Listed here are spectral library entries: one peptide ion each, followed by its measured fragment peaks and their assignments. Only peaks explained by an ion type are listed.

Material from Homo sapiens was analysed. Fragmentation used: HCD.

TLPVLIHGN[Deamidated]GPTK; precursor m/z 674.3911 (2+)
- m/z 1133.645 (32) [y11]
- m/z 937.518 (23) [y9]
- m/z 824.437 (26) [y8]
- m/z 711.347 (38) [y7]
- m/z 574.289 (23) [y6]
- m/z 567.324 (100) [y11++]
- m/z 558.318 (9) [y11-H2O++]
- m/z 517.266 (8) [y5]
- m/z 469.261 (12) [y9++]
- m/z 402.239 (29) [y4]
- m/z 310.215 (28) [int(LPV)]
- m/z 215.140 (11) [b2]
- m/z 197.131 (27) [b2-H2O]
- m/z 187.146 (49) [a2]
- m/z 147.114 (8) [y1]
- m/z 129.103 (8) [y1-H2O]
Chance of being right: 99%

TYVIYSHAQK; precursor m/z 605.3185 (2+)
- m/z 945.517 (16) [y8]
- m/z 846.447 (23) [y7]
- m/z 733.362 (27) [y6]
- m/z 570.302 (12) [y5]
- m/z 483.268 (8) [y4]
- m/z 459.196 (5) [int(YSHA)]
- m/z 388.162 (5) [int(YSH)]
- m/z 364.187 (14) [b3]
- m/z 346.211 (8) [y3]
- m/z 265.118 (58) [b2]
- m/z 237.123 (100) [a2]
- m/z 213.160 (4) [int(VI)]
- m/z 185.165 (11) [int(VI-CO)]
- m/z 147.113 (15) [y1]
- m/z 136.076 (21) [immonium Y]
- m/z 130.086 (9) [y1-NH3]
- m/z 129.102 (28) [y1-H2O]
- m/z 110.072 (23) [immonium H]
- m/z 101.071 (11) [immonium Q]
Chance of being right: 99%

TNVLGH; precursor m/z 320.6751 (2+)
- m/z 539.295 (34) [y5]
- m/z 522.268 (50) [y5-NH3]
- m/z 425.252 (86) [y4]
- m/z 326.182 (67) [y3]
- m/z 315.167 (9) [b3]
- m/z 312.160 (18) [precursor-NH3++]
- m/z 311.670 (4) [precursor-H2O++]
- m/z 298.139 (5) [b3-NH3]
- m/z 216.098 (71) [b2]
- m/z 213.099 (100) [y2]
- m/z 199.072 (12) [b2-NH3]
- m/z 198.087 (4) [b2-H2O]
- m/z 195.088 (9) [y2-H2O]
- m/z 188.104 (5) [a2]
- m/z 156.077 (52) [y1]
- m/z 110.072 (15) [immonium H]
Chance of being right: 98%